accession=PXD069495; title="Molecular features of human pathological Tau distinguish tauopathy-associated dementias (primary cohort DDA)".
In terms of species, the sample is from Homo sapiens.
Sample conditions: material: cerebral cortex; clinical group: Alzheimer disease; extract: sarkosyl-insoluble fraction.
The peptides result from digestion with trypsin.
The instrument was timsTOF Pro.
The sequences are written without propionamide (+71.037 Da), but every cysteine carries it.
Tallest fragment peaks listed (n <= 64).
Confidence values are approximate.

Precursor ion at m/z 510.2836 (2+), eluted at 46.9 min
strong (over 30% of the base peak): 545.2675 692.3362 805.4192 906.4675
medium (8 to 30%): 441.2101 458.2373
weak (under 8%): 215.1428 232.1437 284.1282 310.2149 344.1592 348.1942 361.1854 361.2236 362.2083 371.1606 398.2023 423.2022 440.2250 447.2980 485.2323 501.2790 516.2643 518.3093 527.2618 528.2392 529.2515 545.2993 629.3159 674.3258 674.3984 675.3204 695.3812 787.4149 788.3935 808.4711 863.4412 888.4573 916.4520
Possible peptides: {"ITIFSPEGR": 0.99}
Modifications: none
Monoisotopic mass: 1018.5447 Da
Backbone bonds with an ion: 7 of 8
From protein: Proteasome subunit alpha type-6 (PSMA6, P60900)
Location: 13-21
Taxon: Homo sapiens
Measured neutral mass: 1018.553 Da
Matched peaks: 692.3362 -> y6; 805.4192 -> y7; 545.2675 -> y5; 906.4675 -> y8; 458.2373 -> y4; 441.2101 -> y4-NH3; 310.2149 -> b3-H2O; 674.3258 -> y6-H2O; 528.2392 -> y5-NH3; 675.3204 -> y6-NH3; 232.1437 -> y2; 888.4573 -> y8-H2O; 215.1428 -> b2; 361.1854 -> y3; 501.2790 -> p-H2O^2; 344.1592 -> y3-NH3; 788.3935 -> y7-NH3; 527.2618 -> y5-H2O; 440.2250 -> y4-H2O; 348.1942 -> internal IFS; 362.2083 -> internal TIF; 787.4149 -> y7-H2O